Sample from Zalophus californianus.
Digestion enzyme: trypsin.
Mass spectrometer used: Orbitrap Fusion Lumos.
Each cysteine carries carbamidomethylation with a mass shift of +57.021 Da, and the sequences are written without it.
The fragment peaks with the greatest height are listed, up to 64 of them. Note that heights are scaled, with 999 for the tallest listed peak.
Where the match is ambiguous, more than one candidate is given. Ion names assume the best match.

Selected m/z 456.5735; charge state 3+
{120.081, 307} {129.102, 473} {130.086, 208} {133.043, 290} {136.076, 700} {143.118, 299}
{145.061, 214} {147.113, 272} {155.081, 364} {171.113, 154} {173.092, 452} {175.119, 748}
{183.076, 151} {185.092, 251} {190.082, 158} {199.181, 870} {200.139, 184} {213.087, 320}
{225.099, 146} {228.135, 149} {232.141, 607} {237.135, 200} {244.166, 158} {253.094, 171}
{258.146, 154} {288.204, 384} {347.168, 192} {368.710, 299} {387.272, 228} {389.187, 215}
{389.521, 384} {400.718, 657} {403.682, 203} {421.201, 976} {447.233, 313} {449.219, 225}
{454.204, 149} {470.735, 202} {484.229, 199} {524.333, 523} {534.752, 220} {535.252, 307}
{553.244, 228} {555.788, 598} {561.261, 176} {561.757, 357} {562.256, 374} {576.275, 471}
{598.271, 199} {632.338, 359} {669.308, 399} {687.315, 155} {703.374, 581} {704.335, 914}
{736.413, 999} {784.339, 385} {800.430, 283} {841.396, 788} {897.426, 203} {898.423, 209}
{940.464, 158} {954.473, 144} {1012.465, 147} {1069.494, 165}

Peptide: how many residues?
Length: 13 residues.

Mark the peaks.
175.119 = y1; 447.233 = y4; 576.275 = y5; 704.335 = y6; 841.396 = y7; 421.201 = y7(2+); 940.464 = y8; 470.735 = y8(2+); 555.788 = y10(2+); 145.061 = b2; 258.146 = b3; 687.315 = y6-17; 228.135 = int. GLG

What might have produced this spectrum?
SGLGLVHQEGSQR 99%